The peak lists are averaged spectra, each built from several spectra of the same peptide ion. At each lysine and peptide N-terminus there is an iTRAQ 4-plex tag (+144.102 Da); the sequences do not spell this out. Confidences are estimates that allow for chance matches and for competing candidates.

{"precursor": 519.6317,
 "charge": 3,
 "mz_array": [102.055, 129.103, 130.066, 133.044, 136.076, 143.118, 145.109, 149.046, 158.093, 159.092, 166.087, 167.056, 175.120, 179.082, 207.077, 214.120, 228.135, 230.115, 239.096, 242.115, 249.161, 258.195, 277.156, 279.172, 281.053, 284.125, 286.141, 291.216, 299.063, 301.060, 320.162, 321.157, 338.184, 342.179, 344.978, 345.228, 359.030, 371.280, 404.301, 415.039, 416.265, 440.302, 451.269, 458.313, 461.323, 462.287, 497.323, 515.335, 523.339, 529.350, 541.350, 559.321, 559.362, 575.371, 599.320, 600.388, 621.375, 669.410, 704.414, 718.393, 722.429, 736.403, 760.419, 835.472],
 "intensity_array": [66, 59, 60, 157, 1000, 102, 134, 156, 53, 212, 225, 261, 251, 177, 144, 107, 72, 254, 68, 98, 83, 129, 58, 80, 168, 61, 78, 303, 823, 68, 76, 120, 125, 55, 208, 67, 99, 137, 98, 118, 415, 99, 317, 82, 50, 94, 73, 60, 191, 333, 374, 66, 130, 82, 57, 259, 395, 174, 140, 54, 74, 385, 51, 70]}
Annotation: y(1) = 175.120 | y(2) = 338.184 | y(3) = 451.269 | y(5) = 621.375 | y(6) = 736.403 | y(7) = 835.472 | b(1) = 258.195 | b(2) = 371.280 | b(3) = 458.313 | b(4) = 559.362 | b(5) = 722.429 | y(1)-17 = 158.093 | y(2)-17 = 321.157 | y(6)-18 = 718.393 | b(3)-18 = 440.302 | b(4)-18 = 541.350 | b(5)-18 = 704.414 | int. DGI = 286.141 | immonium Y = 136.076 | intact tag = 145.109
Best hit: ILSTYVDGIIYR (firm)
Chemical formula: C70[13C]3H117N16[15N]O20 | Calculated monoisotopic mass: 1555.8732 Da | Share of listed intensity explained: 39% | Order taken from the database: G8-I9

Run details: Sample source (organism): Plasmodium falciparum. Fragmentation technique: HCD.